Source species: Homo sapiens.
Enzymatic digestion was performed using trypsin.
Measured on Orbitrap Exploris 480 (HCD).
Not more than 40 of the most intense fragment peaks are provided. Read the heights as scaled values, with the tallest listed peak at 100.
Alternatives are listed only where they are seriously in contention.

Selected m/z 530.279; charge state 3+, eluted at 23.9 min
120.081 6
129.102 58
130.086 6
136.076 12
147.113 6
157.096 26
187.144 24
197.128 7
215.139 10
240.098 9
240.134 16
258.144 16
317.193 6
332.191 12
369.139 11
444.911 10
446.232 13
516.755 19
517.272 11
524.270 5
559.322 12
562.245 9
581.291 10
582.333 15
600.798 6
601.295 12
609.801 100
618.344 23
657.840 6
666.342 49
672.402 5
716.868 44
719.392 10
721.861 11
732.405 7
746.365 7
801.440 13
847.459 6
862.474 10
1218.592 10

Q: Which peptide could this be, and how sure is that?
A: [+43.0058]-LTIGEGQQHHLGGAK (prob. 0.85)

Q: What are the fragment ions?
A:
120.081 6 ?
129.102 58 a1
130.086 6 y1-NH3
136.076 12 ?
147.113 6 y1
157.096 26 b1
187.144 24 internal TI-CO
197.128 7 internal TI-H2O
215.139 10 internal TI
240.098 9 ?
240.134 16 b2-H2O
258.144 16 b2
317.193 6 ?
332.191 12 y4
369.139 11 ?
444.911 10 ?
446.232 13 ?
516.755 19 ?
517.272 11 ?
524.270 5 precursor-H2O+++
559.322 12 ?
562.245 9 ?
581.291 10 y11++
582.333 15 y6
600.798 6 y12-H2O++
601.295 12 y12-NH3++
609.801 100 y12++
618.344 23 ?
657.840 6 ?
666.342 49 y13++
672.402 5 ?
716.868 44 y14++
719.392 10 y7
721.861 11 b14++
732.405 7 ?
746.365 7 ?
801.440 13 ?
847.459 6 y8
862.474 10 ?
1218.592 10 y12

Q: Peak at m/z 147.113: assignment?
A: m/z 147.113 represents y1, namely the last residue (K), charge 1+.

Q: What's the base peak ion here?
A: m/z 609.801 represents y12++, namely the last 12 residues (GEGQQHHLGGAK), charge 2+.

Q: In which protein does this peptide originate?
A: Fibrinogen gamma chain (FGG, P02679), residues 418 to 432.